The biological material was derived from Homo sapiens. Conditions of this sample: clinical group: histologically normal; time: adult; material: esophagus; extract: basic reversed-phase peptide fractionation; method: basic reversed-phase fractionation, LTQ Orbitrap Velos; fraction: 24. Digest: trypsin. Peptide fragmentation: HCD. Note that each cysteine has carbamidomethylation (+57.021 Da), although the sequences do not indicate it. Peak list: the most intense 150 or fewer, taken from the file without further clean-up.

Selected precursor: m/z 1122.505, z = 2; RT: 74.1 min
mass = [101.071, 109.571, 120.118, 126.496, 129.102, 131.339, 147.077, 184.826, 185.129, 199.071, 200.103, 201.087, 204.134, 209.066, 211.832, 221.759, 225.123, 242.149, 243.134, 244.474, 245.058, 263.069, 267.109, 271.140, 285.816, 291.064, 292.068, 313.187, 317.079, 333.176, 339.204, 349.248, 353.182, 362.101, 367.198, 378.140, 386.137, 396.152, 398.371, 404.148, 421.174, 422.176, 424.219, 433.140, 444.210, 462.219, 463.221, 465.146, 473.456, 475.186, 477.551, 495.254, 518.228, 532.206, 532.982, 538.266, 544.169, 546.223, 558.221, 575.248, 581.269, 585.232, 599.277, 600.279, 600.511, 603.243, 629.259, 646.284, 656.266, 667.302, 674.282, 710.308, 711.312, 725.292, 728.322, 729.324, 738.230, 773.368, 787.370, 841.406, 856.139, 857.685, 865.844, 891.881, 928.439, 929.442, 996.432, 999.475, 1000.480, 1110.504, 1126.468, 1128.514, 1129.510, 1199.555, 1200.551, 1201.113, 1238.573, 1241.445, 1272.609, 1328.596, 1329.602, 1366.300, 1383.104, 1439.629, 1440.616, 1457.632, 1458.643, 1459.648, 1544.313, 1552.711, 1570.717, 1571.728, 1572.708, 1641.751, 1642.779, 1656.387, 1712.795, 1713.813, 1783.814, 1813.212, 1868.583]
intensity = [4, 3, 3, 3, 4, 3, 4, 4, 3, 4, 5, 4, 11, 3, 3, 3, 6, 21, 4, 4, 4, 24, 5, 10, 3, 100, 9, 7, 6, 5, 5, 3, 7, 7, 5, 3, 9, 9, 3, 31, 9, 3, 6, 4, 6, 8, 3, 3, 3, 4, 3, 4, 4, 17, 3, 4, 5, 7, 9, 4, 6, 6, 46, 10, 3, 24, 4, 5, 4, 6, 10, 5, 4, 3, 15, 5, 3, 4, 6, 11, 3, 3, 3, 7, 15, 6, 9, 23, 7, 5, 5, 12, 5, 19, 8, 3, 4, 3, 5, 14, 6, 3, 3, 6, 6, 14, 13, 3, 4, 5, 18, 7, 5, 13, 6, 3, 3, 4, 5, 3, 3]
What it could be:
1. CEIQ(+0.98)AALEEAEASLEHEEGK: weak
2. CELQ(+0.98)AALEEAEASLEHEEGK: weak
Assignments for the first candidate:
ion	m/z
y1-H2O	129.102
int. AL	185.129
int. Q(+0.98)A	201.087
y2	204.134
int. EI-H2O	225.123
int. EI	243.134
int. EH	267.109
y3	333.176
int. EHE-H2O	378.140
int. EHE	396.152
y4-H2O	444.210
y4	462.219
y4 M+1	463.221
b4	532.206
a5	575.248
y5-H2O	581.269
b5-H2O	585.232
y5	599.277
y5 M+1	600.279
b5	603.243
a6	646.284
b6-H2O	656.266
b6	674.282
y6-H2O	710.308
y6-H2O M+1	711.312
y6	728.322
y6 M+1	729.324
b7	787.370
y7	841.406
y8	928.439
y8 M+1	929.442
y9	999.475
y9 M+1	1000.480
y10-H2O	1110.504
y10	1128.514
y10 M+1	1129.510
y11	1199.555
y11 M+1	1200.551
y12	1328.596
y12 M+1	1329.602
y13-H2O	1439.629
y13-NH3	1440.616
y13	1457.632
y13 M+1	1458.643
y13 M+2	1459.648
y14-H2O	1552.711
y14	1570.717
y14 M+1	1571.728
y15	1641.751
y16	1712.795